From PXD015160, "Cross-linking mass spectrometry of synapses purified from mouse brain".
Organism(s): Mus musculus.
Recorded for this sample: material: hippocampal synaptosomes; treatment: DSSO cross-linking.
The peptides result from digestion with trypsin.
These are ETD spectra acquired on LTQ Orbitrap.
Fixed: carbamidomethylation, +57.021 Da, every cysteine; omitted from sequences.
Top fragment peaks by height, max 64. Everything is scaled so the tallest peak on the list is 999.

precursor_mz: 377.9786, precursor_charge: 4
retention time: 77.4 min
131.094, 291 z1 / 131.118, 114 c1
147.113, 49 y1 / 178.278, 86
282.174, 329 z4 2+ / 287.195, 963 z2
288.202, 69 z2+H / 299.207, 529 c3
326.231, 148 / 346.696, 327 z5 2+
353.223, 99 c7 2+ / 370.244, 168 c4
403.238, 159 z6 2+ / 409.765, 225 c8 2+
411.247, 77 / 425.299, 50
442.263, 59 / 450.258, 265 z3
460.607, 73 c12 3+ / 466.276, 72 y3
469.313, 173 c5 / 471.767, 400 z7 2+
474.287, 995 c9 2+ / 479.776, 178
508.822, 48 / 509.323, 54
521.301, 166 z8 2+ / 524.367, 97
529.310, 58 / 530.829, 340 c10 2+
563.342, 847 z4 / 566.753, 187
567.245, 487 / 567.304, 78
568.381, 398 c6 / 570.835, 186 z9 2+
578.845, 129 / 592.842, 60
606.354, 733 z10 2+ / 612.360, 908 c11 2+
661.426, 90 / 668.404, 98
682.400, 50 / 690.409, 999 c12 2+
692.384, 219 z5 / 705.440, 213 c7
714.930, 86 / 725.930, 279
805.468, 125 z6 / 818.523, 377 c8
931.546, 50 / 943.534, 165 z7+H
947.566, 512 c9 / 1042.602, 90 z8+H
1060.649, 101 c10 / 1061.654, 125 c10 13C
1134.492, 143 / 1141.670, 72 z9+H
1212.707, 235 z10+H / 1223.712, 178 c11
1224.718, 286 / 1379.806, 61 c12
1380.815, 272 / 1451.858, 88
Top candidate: IAPAVVHIELYRK (almost certain)
Formula: C71H117N19O17
Intensity explained: 79%
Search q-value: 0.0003
Protein match: Serine protease HTRA1 (Htra1, Q9R118)
Position in protein: 179-191
Taxon: Mus musculus
Order taken from the database: A2-P3